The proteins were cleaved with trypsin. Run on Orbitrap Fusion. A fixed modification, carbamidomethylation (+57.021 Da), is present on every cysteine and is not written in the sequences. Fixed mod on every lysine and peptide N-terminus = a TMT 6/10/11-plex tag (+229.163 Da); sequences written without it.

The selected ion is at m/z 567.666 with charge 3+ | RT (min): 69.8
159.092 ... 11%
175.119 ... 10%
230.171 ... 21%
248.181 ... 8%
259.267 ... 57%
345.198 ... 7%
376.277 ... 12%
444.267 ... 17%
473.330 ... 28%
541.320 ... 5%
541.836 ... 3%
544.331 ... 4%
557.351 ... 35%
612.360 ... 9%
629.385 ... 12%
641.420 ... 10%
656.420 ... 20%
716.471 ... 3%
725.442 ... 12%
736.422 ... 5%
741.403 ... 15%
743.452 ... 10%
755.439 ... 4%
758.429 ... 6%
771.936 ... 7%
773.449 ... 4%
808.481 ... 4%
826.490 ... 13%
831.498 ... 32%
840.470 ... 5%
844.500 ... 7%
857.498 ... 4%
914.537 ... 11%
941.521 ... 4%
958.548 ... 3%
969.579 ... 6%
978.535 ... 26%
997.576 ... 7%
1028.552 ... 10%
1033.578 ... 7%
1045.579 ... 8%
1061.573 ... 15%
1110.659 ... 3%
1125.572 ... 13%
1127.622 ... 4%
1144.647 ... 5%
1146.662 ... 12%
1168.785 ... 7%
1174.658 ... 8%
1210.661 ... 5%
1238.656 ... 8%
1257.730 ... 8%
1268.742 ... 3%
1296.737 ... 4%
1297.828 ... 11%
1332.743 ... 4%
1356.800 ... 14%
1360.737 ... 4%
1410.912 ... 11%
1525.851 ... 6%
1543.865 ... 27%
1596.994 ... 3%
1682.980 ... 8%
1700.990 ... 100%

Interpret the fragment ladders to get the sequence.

The precursor, m/z 567.666 with charge state 3+, has neutral mass 1699.976 Da.

Series: y; read from: C-terminus; start: water plus a proton (19.018):
y1 175.119: +156.101 = R
y(n) 629.385: +454.266 = a stretch that the mass alone does not identify
y(n) 758.429: +129.044 = E
y(n) 857.498: +99.069 = V
y(n) 958.548: +101.050 = T
y(n) 1045.579: +87.031 = S
y(n) 1144.647: +99.068 = V
y(n) 1257.730: +113.083 = L/I
y(n) 1356.800: +99.070 = V
Step from the final y ion to the whole peptide (MH+): 344.18 = D with the terminal +229.16

In the b series, reading runs from the N-terminus and begins at a proton (1.007):
b1 345.198: +344.191 = D with the terminal +229.16
b2 444.267: +99.069 = V
b3 557.351: +113.084 = L/I
b4 656.420: +99.069 = V
b5 743.452: +87.032 = S
b6 844.500: +101.048 = T

Result: DVLVSTVE[gap 454.266]R, incomplete where a mass is shown. L is written for L/I.

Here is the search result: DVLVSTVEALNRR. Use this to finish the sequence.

454.266 Da is ALNR, whose residues add up to 454.265.
Calculated mass 1699.978 Da; observed 1699.976 Da.

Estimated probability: 0.99
What each peak is:
- 175.119: y1
- 230.171: cleaved tag
- 345.198: b1
- 444.267: b2
- 541.320: y4-NH3
- 557.351: b3
- 612.360: y5-NH3
- 629.385: y5
- 656.420: b4
- 725.442: b5-H2O
- 741.403: y6-NH3
- 743.452: b5
- 758.429: y6
- 826.490: b6-H2O
- 840.470: y7-NH3
- 844.500: b6
- 857.498: y7
- 941.521: y8-NH3
- 958.548: y8
- 1028.552: y9-NH3
- 1045.579: y9
- 1127.622: y10-NH3
- 1144.647: y10
- 1257.730: y11
- 1356.800: y12
- 1700.990: prec